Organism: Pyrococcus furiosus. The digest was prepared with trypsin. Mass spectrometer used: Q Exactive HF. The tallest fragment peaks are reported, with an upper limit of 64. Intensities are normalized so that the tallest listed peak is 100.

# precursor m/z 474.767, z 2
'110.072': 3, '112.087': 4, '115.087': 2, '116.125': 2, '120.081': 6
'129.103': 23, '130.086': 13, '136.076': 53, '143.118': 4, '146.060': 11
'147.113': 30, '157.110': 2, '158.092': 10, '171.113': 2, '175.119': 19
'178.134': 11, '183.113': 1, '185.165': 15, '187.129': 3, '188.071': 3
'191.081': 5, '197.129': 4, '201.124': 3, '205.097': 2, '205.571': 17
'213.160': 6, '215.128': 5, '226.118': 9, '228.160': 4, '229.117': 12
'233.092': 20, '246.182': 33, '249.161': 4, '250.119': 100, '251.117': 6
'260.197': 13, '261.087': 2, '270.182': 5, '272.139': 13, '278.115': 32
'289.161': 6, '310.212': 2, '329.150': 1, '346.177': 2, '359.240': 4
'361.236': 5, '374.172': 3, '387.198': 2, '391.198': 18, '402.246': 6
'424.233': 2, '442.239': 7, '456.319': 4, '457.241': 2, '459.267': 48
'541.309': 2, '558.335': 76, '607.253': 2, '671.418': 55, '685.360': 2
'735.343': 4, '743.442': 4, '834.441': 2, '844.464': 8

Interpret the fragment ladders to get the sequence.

With a charge of 2+, the precursor at m/z 474.767 amounts to 947.519 Da as a neutral molecule.

y ladder, starting at 19.018 for water plus a proton, read from the C-terminus:
y1 175.119: +156.101 = R
y(n) 289.161: +114.042 = a gap consistent with N, or G + G
y(n) 402.246: +113.085 = L/I
y(n) 459.267: +57.021 = G
y(n) 558.335: +99.068 = V
y(n) 671.418: +113.083 = L/I
Last y ion to MH+: 277.11 = a gap, perhaps N + Y

From a start of one proton (1.007), the b ions read from the N-terminal end:
b2 278.115: +277.108 = a gap, perhaps N + Y
b3 391.198: +113.083 = L/I

These steps get as far as [gap 277.108]LVGL[gap 114.042]R, leaving the gaps open. L is written for L/I.

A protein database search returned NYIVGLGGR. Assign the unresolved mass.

The gap of 277.108 is NY, calculated 277.106.
The gap of 114.042 is GG, calculated 114.043.
Its calculated mass is 947.519 Da, and the precursor gives 947.519.

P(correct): 99%
Annotated peaks: 175.119 [y1 +R]; 289.161 [y3 +GG]; 402.246 [y4 +L]; 459.267 [y5 +G]; 558.335 [y6 +V]; 671.418 [y7 +I]; 278.115 [b2 +NY]; 391.198 [b3 +I]; 157.110 [y1-18]; 158.092 [y1-17]; 442.239 [y5-17]; 541.309 [y6-17]; 261.087 [b2-17]; 374.172 [b3-17]; 250.119 [a2]; 143.118 [internal GL-28]; 171.113 [internal GL]; 185.165 [internal IV-28]; 213.160 [internal IV]; 270.182 [internal IVG]; 112.087 [imm(R-17)]; 136.076 [imm(Y)]